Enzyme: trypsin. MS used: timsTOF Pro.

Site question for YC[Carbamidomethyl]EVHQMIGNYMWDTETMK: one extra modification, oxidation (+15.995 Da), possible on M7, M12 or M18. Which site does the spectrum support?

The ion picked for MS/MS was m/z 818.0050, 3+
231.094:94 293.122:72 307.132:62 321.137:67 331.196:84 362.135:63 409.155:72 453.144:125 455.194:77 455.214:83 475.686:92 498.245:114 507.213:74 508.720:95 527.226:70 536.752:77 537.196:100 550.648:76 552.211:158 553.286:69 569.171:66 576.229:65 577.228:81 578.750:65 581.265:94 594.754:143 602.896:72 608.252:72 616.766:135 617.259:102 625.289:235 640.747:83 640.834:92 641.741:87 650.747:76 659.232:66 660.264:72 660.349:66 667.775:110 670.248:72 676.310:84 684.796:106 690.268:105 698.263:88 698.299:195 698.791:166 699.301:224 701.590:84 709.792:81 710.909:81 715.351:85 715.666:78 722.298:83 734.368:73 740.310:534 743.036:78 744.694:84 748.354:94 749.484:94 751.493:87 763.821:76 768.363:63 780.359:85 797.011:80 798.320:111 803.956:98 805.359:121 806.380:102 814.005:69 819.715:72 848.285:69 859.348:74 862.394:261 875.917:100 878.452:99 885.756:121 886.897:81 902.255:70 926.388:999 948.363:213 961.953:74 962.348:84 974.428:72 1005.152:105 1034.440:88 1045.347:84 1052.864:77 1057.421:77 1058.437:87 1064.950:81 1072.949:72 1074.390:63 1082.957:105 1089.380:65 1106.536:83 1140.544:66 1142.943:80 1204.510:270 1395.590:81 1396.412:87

y5+ at 625.289, y6+ at 740.310 and y7+ at 926.388 can be matched with the modification on M18, but not with it on M12. y5+ at 625.289, y6+ at 740.310 and y7+ at 926.388 will fit M18 but will not fit M7. It sits on M18: YC[Carbamidomethyl]EVHQMIGNYMWDTETM[Oxidation]K.

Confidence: 0.99
Explained peaks:
331.196  y3-CH4SO+
409.155  int. NYM
453.144  b3+
455.194  y7-NH3++
507.213  y4-NH3+
552.211  b4+
608.252  y5-NH3+
616.766  b10++
625.289  y5+
667.775  y10++
698.299  b11++
722.298  y6-H2O+
740.310  y6+
763.821  b12++
862.394  y7-CH4SO+
926.388  y7+
948.363  b7+
1057.421  y8+
1064.950  y17++
1395.590  b11+